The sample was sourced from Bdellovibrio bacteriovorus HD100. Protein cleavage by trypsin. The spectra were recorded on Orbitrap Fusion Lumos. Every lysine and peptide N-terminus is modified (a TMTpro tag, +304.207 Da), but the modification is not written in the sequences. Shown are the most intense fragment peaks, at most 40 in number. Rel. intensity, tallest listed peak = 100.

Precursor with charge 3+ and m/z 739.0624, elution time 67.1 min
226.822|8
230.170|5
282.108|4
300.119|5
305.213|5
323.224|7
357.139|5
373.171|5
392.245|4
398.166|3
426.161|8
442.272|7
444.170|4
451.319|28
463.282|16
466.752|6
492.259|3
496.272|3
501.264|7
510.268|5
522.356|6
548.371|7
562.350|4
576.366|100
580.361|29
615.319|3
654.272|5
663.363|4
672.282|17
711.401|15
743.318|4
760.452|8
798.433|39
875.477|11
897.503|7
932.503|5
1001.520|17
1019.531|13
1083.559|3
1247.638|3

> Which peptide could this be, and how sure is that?
SALPSDGSIDAVSMEK
Chance of being right: 0.99

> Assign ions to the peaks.
y(1) (451.319) | y(2) (580.361) | y(3) (711.401) | y(4) (798.433) | y(5) (897.503) | y(7) (1083.559) | b(1) (392.245) | b(2) (463.282) | b(3) (576.366) | b(5) (760.452) | b(6) (875.477) | b(7) (932.503) | b(8) (1019.531) | b(10) (1247.638) | y(2)-H2O (562.350) | b(8)-H2O (1001.520) | a(3) (548.371) | internal PSD-H2O (282.108) | internal PSD (300.119) | internal PSDG (357.139) | internal DGSI (373.171) | internal PSDGS (444.170) | tag ion (305.213)

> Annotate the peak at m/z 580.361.
Assignment for m/z 580.361: y(2), i.e. the last 2 residues (EK), charge 1+.

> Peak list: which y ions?
y1, y2, y3, y4, y5 and y7.